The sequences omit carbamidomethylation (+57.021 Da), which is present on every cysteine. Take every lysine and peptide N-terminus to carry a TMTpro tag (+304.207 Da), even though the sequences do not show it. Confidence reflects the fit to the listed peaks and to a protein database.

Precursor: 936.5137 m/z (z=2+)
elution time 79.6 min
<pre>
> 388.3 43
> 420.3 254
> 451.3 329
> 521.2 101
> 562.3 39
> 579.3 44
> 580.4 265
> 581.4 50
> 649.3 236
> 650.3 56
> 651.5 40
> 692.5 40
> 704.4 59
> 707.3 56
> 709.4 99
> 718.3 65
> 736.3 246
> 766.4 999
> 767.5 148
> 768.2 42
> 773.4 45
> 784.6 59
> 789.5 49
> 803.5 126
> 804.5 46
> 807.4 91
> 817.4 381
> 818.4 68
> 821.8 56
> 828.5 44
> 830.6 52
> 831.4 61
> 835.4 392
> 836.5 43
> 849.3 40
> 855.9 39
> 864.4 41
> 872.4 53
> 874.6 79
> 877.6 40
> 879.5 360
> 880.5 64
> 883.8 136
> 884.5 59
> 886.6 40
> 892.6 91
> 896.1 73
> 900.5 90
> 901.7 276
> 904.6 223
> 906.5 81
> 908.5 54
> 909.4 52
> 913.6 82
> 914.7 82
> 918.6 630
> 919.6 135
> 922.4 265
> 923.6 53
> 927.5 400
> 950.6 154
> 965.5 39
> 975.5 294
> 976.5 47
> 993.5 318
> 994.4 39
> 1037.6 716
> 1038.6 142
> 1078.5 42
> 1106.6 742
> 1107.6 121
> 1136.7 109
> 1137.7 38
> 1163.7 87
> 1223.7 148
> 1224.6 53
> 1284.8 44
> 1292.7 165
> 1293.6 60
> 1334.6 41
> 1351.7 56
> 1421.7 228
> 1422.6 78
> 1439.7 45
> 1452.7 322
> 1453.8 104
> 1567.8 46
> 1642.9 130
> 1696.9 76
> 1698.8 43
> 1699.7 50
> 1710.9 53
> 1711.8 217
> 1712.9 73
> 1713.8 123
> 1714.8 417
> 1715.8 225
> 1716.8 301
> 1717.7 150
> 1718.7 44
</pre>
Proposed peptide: DTQSVSAIGEEK
Confidence in the match: very strong, 99%
Molecular formula: C67[13C]14H136N16[15N]4O29
Calculated monoisotopic mass: 1871.0133 Da
Error: -0.3 ppm
Explained intensity: 62%
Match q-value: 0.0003
Source protein: RNA-binding protein 28 (RBM28, Q9NW13)
Protein's organism: Homo sapiens
Measured neutral mass: 1871.013 Da
Order taken from the database: none
Assignments:
420.3 b1+
451.3 y1+
521.2 b2+
562.3 y2-H2O+
580.4 y2+
581.4 y2+ 13C
649.3 b3+
650.3 b3+ 13C
709.4 y3+
718.3 b4-H2O+
736.3 b4+
766.4 y4+
767.5 y4+ 13C
807.4 a5+
817.4 b5-H2O+
835.4 b5+
836.5 b5+ 13C
879.5 y5+
880.5 y5+ 13C
922.4 b6+
923.6 b6+ 13C
927.5 prec-H2O++
950.6 y6+
965.5 a7+
975.5 b7-H2O+
993.5 b7+
994.4 b7+ 13C
1037.6 y7+
1038.6 y7+ 13C
1078.5 a8+
1106.6 b8+
1107.6 b8+ 13C
1136.7 y8+
1137.7 y8+ 13C
1163.7 b9+
1223.7 y9+
1224.6 y9+ 13C
1292.7 b10+
1293.6 b10+ 13C
1351.7 y10+
1421.7 b11+
1422.6 b11+ 13C
1452.7 y11+
1453.8 y11+ 13C

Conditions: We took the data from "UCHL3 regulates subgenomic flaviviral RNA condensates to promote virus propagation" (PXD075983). Taxon: Homo sapiens. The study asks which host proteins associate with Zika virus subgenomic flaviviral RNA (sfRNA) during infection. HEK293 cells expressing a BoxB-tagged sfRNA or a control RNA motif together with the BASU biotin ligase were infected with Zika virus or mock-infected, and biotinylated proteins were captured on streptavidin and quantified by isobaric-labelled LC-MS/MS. Sample details: strain: HEK293; material: streptavidin pulldown of cell lysate; extract: biotinylated proteins (BASU proximity labelling, streptavidin enrichment); mixed conditions: ZIKV sfRNA-BoxB or control RNA motif, Zika virus or mock infection. Enzymatic digestion was performed using trypsin. Spectra were recorded on Q Exactive HF using CID fragmentation. Low-resolution MS/MS; allow 0.5 m/z on fragment masses.